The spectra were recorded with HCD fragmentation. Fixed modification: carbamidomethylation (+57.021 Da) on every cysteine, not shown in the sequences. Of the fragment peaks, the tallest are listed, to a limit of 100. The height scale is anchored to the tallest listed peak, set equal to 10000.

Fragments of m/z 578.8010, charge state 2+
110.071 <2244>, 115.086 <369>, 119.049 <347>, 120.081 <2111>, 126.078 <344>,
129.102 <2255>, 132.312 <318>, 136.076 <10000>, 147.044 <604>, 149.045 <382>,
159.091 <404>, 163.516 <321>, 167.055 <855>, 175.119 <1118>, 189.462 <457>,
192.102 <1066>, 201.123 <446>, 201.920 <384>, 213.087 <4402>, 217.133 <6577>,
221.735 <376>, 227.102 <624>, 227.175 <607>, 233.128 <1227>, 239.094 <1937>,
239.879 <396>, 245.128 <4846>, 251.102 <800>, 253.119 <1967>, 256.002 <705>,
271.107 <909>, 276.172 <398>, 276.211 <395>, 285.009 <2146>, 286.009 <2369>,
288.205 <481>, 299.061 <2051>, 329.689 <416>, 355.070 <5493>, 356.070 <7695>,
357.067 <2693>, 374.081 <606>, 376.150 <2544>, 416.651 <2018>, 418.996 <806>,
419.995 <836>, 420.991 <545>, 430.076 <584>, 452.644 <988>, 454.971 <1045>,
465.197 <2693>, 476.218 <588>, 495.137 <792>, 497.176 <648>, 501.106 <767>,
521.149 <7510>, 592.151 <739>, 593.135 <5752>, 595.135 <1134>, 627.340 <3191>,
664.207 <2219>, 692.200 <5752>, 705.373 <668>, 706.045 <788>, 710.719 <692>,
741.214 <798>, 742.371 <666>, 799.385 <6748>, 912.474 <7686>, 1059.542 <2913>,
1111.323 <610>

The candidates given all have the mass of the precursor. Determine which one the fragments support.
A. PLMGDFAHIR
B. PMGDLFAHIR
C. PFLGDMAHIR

C
The number of matched b and y ions is 3 for A, 3 for B and 8 for C.

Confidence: 0.99
What each peak is: {"y8": 912.474, "y7": 799.385, "a2": 217.133, "b2": 245.128, "y5": 627.340, "y9": 1059.542, "Imm-H": 110.071, "Imm-F": 120.081, "y1": 175.119, "y6": 742.371, "y2": 288.205}